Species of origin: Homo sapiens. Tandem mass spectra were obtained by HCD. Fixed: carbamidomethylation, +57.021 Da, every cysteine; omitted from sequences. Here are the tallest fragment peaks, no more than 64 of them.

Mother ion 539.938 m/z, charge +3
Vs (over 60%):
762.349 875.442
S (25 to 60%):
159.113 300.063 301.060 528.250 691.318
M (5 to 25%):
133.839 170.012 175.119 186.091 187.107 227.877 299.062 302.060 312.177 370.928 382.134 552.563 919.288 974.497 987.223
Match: VSGGNTQVIAYSEHR
Confidence: very strong
Monoisotopic mass: 1616.7907 Da
Intensity explained: 64%
Backbone bonds with an ion: 8 of 14
From protein: tRNA N6-adenosine threonylcarbamoyltransferase (OSGEP, Q9NPF4)
Location: 131-145
Species: Homo sapiens
Neutral mass: 1616.792 Da
Order not fixed by the main ion series: V1-S2, G3-Q7, S12-E13
Ion assignments: 762.349 = y6 | 875.442 = y7 | 691.318 = y5 | 159.113 = a2 | 528.250 = y4 | 175.119 = y1 | 974.497 = y8 | 312.177 = y2 | 187.107 = b2